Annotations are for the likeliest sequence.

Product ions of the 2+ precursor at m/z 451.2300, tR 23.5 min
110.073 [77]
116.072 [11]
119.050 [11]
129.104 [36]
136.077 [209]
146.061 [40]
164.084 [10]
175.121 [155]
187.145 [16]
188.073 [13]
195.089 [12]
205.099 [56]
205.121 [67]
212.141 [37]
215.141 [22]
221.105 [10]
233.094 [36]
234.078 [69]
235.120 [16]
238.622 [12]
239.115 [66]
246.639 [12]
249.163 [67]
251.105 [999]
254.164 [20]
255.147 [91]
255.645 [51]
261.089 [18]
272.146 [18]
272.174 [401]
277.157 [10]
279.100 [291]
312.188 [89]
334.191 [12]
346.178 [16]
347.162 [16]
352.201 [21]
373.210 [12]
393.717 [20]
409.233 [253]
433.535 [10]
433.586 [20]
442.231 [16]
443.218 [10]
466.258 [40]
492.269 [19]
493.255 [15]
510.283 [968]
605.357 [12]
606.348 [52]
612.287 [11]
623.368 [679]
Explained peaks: 175.121 y1 +R, 272.174 y2 +P, 409.233 y3 +H, 510.283 y4 +T, 255.645 y4(2+), 623.368 y5 +I, 312.188 y5(2+), 393.717 y6(2+) +Y, 279.100 b2 +N[+0.9840]Y, 254.164 y2-18, 255.147 y2-17, 492.269 y4-18, 493.255 y4-17, 246.639 y4-18(2+), 605.357 y5-18, 261.089 b2-18, 612.287 b5-18, 251.105 a2, 442.231 p-18(2+), 187.145 internal IT-28, 215.141 internal IT, 221.105 internal TH-18, 235.120 internal HP, 239.115 internal TH, 249.163 internal YI-28, 277.157 internal YI, 334.191 internal ITH-18, 352.201 internal ITH, 110.073 imm(H), 136.077 imm(Y)
Peptide: N[+0.9840]YITHPR (confidence 0.90)
Modified residues: deamidation on N1
Theoretical neutral mass: 900.4454 Da
Mass error: +0.1 ppm
Matched intensity: 88%
Taxon: Homo sapiens
Measured neutral mass: 900.445 Da
Stretches of unproven order: none

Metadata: The material is from Homo sapiens. Enzyme: trypsin. The spectra were recorded with HCD fragmentation.